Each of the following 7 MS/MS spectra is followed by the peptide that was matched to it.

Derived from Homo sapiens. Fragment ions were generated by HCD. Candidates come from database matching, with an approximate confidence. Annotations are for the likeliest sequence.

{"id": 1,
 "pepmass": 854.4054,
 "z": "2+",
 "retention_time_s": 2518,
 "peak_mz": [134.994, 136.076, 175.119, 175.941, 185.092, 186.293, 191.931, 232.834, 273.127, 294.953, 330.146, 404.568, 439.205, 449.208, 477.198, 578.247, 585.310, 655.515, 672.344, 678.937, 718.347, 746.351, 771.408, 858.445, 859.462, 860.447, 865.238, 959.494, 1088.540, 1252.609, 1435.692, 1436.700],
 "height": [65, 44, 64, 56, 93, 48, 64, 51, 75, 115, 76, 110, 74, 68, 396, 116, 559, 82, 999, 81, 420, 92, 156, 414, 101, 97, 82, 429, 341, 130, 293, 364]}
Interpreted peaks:
  175.119 y1 +R
  585.310 y5
  672.344 y6 +S
  771.408 y7 +V
  858.445 y8 +S
  959.494 y9 +T
  1088.540 y10 +E
  1435.692 y13 +PSY
  718.347 y13++
  273.127 b2 +(ac)-MV
  439.205 b4-H2O
  185.092 int. PS
  477.198 int. PSYE
  578.247 int. PSYET
  136.076 imm. Y
  1436.700 y13 isotope
Possible peptides:
* (ac)-MVPSYETSVSPQANR, 99%
Modified residues: acetylation on the N-terminus
From protein: 1-phosphatidylinositol 3-phosphate 5-kinase (PIKFYVE, Q9Y2I7)
Precursor neutral mass: 1706.796 Da
Order not shown by the fragments: M1-V2, P3-Y5, P11-N14

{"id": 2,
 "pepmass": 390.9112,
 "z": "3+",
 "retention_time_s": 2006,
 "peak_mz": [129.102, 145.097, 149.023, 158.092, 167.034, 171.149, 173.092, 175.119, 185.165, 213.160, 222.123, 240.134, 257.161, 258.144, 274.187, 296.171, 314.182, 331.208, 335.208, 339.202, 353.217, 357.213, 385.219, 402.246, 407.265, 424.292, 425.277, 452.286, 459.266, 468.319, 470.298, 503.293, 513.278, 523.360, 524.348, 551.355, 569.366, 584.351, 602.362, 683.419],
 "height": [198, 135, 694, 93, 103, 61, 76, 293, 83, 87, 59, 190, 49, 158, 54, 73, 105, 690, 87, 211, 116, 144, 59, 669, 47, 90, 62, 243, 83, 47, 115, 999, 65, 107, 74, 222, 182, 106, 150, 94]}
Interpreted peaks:
  175.119 y1 +R
  274.187 y2 +V
  331.208 y3 +G
  402.246 y4 +A
  503.293 y5 +T
  602.362 y6 +V
  258.144 b2 +(ac)-SK
  470.298 b4 +IV
  569.366 b5 +V
  158.092 y1-NH3
  257.161 y2-NH3
  314.182 y3-NH3
  385.219 y4-NH3
  584.351 y6-H2O
  683.419 y7-H2O
  240.134 b2-H2O
  353.217 b3-H2O
  452.286 b4-H2O
  551.355 b5-H2O
  145.097 int. TA-CO
  173.092 int. TA
  185.165 int. IV-CO
  213.160 int. IV
Possible peptides:
* (ac)-SKIVVVTAGVR, 98%
Modified residues: acetylation on the N-terminus
From protein: L-lactate dehydrogenase B chain (LDHB, P07195)
Precursor neutral mass: 1169.712 Da
Order not shown by the fragments: S1-K2, I3-V4

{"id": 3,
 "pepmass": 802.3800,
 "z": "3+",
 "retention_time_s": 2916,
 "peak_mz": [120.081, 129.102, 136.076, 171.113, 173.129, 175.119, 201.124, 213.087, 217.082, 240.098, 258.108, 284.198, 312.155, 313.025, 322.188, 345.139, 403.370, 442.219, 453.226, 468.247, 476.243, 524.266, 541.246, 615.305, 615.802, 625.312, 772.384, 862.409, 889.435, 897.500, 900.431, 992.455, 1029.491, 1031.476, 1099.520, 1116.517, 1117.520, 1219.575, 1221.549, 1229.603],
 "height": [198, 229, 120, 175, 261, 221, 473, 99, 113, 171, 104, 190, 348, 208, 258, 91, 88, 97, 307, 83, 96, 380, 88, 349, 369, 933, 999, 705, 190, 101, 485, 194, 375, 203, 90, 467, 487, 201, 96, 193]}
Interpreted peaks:
  175.119 y1 +R
  322.188 y2 +F
  453.226 y3 +M
  524.266 y4 +A
  625.312 y5 +T
  772.384 y6 +F
  900.431 y7 +Q
  1029.491 y8 +E
  1116.517 y9 +S
  217.082 int. SE
  240.098 int. QE-H2O
  258.108 int. QE
  345.139 int. SEQ
  120.081 imm. F
  1117.520 y9 isotope
Possible peptides:
* (ac)-NAAIQELFTC(cam)VSEQFTAMFR, 90%
Modified residues: acetylation on the N-terminus and carbamidomethylation on C10
From protein: Tubulin beta 8B (TUBB8B, A6NNZ2)
Precursor neutral mass: 2404.118 Da
Order not shown by the fragments: N1-V11

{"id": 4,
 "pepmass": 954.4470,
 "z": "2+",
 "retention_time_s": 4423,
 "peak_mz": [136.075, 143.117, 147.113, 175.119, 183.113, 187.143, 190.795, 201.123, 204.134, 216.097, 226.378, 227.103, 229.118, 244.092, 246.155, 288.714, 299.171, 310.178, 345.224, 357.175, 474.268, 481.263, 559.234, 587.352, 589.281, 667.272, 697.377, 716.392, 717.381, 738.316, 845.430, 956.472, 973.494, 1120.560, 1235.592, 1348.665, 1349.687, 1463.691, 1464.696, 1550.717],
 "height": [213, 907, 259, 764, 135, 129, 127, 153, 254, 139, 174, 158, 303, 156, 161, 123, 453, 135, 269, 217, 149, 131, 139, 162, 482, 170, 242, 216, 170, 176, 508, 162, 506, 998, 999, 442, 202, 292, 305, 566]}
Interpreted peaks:
  175.119 y1 +R
  246.155 y2 +A
  345.224 y3 +V
  474.268 y4 +E
  587.352 y5 +L
  716.392 y6 +E
  845.430 y7 +E
  973.494 y8 +Q
  1120.560 y9 +F
  1235.592 y10 +D
  1348.665 y11 +L
  1463.691 y12 +D
  1550.717 y13 +S
  229.118 b2 +LD
  357.175 b3 +Q
  559.234 b5 +SD
  956.472 y8-NH3
  201.123 a2
  216.097 int. QS
  244.092 int. DQ
  1464.696 y12 isotope
Possible peptides:
* LDQSDLDFQEELEVAR picked at isotope +1, 90%
Modified residues: none
From protein: Ras GTPase-activating-like protein IQGAP2 (IQGAP2, Q13576)
Precursor neutral mass: 1906.879 Da (M+1 peak)
Order not shown by the fragments: L1-D2

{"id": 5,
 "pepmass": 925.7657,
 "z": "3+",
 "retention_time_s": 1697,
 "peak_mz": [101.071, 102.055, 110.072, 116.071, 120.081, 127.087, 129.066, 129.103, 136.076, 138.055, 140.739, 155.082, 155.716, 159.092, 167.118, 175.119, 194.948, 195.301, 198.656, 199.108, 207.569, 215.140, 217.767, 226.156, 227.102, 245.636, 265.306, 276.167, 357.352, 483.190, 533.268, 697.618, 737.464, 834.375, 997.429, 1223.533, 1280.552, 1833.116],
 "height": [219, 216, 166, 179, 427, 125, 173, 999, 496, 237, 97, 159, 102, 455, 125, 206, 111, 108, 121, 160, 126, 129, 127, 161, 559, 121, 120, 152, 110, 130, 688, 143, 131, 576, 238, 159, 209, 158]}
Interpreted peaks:
  175.119 y1 +R
  276.167 y2 +T
  533.268 y4 +QE
  834.375 y6 +WD
  997.429 y7 +Y
  1223.533 y9 +PE
  1280.552 y10 +G
  101.071 imm. Q
  102.055 imm. E
  136.076 imm. Y
  159.092 imm. W
Possible peptides:
* KMEPRAPWIEQEGPEYWDQETR, 90%
Modified residues: none
Precursor neutral mass: 2774.275 Da
Order not shown by the fragments: K1-E12, P14-E15, W17-D18, Q19-E20

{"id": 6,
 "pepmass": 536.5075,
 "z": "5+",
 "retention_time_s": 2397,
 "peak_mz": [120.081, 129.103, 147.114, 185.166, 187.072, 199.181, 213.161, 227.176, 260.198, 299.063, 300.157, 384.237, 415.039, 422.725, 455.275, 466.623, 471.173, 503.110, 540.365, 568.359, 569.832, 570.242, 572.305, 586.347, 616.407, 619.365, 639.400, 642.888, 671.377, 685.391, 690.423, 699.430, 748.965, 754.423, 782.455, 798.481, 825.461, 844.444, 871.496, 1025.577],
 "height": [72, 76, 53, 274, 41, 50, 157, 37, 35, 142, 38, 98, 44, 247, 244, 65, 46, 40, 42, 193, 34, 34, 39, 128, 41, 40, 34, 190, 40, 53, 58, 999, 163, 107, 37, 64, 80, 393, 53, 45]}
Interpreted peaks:
  147.114 y1 +K
  844.444 y7
  422.725 y7++
  384.237 b3 +RQV
  455.275 b4 +A
  568.359 b5 +L
  639.400 b6 +A
  754.423 b7 +D
  825.461 b8 +A
  129.103 y1-H2O
  540.365 a5
  300.157 int. LAD
  471.173 int. PEED
  570.242 int. PEEDV
Possible peptides:
* RQVALADAILINKTDLVPEEDVKK, 90%
Modified residues: none
Precursor neutral mass: 2677.501 Da
Order not shown by the fragments: R1-V3, I9-V17, P18-K23

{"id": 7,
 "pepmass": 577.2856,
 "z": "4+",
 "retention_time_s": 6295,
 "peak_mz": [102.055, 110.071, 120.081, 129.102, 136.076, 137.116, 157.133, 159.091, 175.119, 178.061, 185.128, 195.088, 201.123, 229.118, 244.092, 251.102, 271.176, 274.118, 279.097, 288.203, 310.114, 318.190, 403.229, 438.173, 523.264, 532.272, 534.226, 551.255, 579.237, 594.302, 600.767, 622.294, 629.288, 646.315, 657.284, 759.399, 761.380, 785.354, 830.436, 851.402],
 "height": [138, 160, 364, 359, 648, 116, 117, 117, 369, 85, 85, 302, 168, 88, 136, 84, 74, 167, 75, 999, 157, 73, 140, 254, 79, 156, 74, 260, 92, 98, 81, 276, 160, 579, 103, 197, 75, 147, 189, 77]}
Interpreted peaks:
  175.119 y1 +R
  288.203 y2 +L
  403.229 y3 +D
  532.272 y4 +E
  646.315 y5 +N
  759.399 y6 +L
  830.436 y7 +A
  761.380 y13++
  195.088 b2 +GH
  310.114 b3 +D
  438.173 b4 +Q
  551.255 b5 +L
  622.294 b6 +A
  785.354 b7 +Y
  600.767 b11++
  271.176 y2-NH3
  629.288 y5-NH3
  534.226 b5-NH3
  523.264 a5
  594.302 a6
  157.133 int. LA-CO
  185.128 int. LA
  201.123 int. DL-CO
  229.118 int. DL
  244.092 int. DQ
  251.102 int. YD-CO
  279.097 int. YD
  102.055 imm. E
  110.071 imm. H
  136.076 imm. Y
Possible peptides:
* GHDQLAYDGKDYIALNEDLR, 99%
Modified residues: none
Precursor neutral mass: 2305.113 Da
Order not shown by the fragments: G1-H2, D8-D11, Y12-I13